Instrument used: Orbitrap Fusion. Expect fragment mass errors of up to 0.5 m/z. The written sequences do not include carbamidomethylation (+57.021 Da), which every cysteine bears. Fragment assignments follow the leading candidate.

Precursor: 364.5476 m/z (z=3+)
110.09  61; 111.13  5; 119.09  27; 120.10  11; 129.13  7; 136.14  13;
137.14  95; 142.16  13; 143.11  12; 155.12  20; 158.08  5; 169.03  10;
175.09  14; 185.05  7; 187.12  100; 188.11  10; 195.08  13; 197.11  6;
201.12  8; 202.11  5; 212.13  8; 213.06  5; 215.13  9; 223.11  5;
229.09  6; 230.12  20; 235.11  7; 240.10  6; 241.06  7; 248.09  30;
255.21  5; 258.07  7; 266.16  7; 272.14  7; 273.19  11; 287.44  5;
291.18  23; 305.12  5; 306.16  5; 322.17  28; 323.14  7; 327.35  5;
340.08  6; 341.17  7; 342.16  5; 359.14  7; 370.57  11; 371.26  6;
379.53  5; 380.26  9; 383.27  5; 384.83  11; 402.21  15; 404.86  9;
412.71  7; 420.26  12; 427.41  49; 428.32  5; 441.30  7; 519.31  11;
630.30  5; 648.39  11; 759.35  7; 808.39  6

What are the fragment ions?
y1 155.12, y2 291.18, y3 420.26, y4 519.31, y5 648.39, b2 215.13, y1-H2O 137.14, y2-H2O 273.19, y3-H2O 402.21, y6-NH3 759.35, b2-H2O 197.11, a2 187.12

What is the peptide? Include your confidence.
TLTQEVEK[Label:13C(6)15N(2)]K[Label:13C(6)15N(2)]
Chance of being right: 0.99